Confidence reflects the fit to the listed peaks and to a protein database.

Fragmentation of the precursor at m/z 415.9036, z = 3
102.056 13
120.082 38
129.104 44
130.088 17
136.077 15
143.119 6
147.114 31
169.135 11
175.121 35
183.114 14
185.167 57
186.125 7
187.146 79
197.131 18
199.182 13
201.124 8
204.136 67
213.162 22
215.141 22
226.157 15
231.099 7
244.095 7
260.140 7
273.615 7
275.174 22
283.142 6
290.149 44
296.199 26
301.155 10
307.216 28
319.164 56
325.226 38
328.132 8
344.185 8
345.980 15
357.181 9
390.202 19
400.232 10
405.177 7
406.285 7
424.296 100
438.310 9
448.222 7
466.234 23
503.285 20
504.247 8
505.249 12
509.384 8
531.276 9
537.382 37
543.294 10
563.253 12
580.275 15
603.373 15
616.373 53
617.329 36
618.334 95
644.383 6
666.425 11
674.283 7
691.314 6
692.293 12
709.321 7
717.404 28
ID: KPVVLENFN(deam)GK 99%
Error: +10.0 ppm
Ions assigned:
| m/z | ion |
|---|---|
| 102.056 | imm E |
| 120.082 | imm F |
| 129.104 | y1-H2O |
| 130.088 | y1-NH3 |
| 147.114 | y1 |
| 186.125 | y2-H2O |
| 204.136 | y2 |
| 226.157 | b2 |
| 296.199 | internal-PVV |
| 301.155 | y3-H2O |
| 307.216 | b3-H2O |
| 319.164 | y3 |
| 325.226 | b3 |
| 357.181 | internal-LEN |
| 406.285 | b4-H2O |
| 424.296 | b4 |
| 448.222 | y4-H2O |
| 466.234 | y4 |
| 504.247 | internal-LENF |
| 509.384 | a5 |
| 537.382 | b5 |
| 563.253 | y5-NH3 |
| 580.275 | y5 |
| 666.425 | b6 |
| 691.314 | y6-H2O |
| 692.293 | y6-NH3 |
| 709.321 | y6 |

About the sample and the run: Enzymatic digestion was performed using trypsin. Instrument: Orbitrap Fusion Lumos (fragmentation by HCD).